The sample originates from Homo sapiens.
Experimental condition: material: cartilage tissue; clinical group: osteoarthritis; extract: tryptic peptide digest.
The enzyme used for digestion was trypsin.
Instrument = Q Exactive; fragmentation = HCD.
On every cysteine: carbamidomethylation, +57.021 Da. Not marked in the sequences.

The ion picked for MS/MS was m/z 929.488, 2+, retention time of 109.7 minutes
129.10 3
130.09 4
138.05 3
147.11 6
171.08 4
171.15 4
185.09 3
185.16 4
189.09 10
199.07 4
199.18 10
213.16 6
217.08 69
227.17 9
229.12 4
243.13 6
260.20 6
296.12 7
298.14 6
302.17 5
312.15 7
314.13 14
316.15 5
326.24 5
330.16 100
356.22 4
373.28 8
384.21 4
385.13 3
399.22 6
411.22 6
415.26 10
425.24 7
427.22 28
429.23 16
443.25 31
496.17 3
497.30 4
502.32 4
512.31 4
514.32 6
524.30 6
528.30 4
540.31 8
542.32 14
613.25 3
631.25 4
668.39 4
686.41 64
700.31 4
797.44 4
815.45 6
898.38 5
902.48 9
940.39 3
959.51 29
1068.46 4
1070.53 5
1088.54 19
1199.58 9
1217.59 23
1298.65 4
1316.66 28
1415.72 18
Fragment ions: y1 +K 147.11 | y2 +I 260.20 | y3 +L 373.28 | y4 +E 502.32 | y6 +PS 686.41 | y7 +E 815.45 | y8 +S 902.48 | y9 +G 959.51 | y10 +E 1088.54 | y11 +E 1217.59 | y12 +V 1316.66 | y13 +V 1415.72 | b2 +SE 217.08 | b3 +L 330.16 | b4 +I 443.25 | b5 +V 542.32 | y1-18 129.10 | y1-17 130.09 | y6-18 668.39 | y7-18 797.44 | y10-18 1070.53 | y11-18 1199.58 | y12-18 1298.65 | b2-18 199.07 | b3-18 312.15 | b4-18 425.24 | b5-18 524.30 | a2 189.09 | a3 302.17 | a4 415.26 | a5 514.32 | int PS 185.09 | int IV-28 185.16 | int LI-28 199.18 | int IV 213.16 | int LI 227.17 | int VE 229.12 | int EL 243.13 | int SEP-18 296.12 | int SEP 314.13 | int LIV 326.24 | int ELI 356.22 | int PSEL 427.22
Assignment: SELIVVEEGSEPSELIK
ID confidence: 99%
Modified residues: none
Chemical formula: C81H136N18O31
Calculated mass: 1856.9619 Da
Share of listed intensity explained: 86%
From protein: Scinderin (SCIN, Q9Y6U3)
Protein positions: 206-222
Taxon: Homo sapiens
Precursor neutral mass: 1856.961 Da